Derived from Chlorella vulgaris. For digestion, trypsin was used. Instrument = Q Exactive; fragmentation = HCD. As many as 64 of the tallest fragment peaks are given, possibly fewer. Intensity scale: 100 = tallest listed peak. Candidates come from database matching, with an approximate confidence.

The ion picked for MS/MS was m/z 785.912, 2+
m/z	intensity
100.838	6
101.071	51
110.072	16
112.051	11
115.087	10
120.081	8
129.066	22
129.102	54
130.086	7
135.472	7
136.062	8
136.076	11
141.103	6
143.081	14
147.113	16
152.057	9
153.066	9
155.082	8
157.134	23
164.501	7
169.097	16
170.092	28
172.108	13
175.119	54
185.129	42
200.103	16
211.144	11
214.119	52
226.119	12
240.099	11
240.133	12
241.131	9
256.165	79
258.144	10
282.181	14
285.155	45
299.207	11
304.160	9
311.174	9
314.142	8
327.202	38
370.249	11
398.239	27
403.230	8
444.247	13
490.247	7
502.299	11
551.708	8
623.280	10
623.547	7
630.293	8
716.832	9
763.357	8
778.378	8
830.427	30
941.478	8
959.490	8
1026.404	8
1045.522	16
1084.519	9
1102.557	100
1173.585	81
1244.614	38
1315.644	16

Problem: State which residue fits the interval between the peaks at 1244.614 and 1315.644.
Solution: Observed difference: 71.030. Matching residue: alanine (A). Residue mass: 71.037.

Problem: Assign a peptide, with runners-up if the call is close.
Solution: LAAAAAGSQAQEVVER - firm, 99%

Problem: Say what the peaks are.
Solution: 101.071 (immonium Q), 115.087 (int(AA-CO)), 129.066 (int(AG)), 143.081 (int(AA)), 157.134 (a2), 172.108 (int(QA-CO)), 175.119 (y1), 185.129 (b2), 200.103 (int(QA)), 214.119 (int(AAA)), 256.165 (b3), 285.155 (int(AAAA)), 299.207 (a4), 304.160 (y2), 327.202 (b4), 398.239 (b5), 403.230 (y3), 502.299 (y4), 830.427 (y7), 941.478 (y8-NH3), 1045.522 (y9), 1102.557 (y10), 1173.585 (y11), 1244.614 (y12), 1315.644 (y13)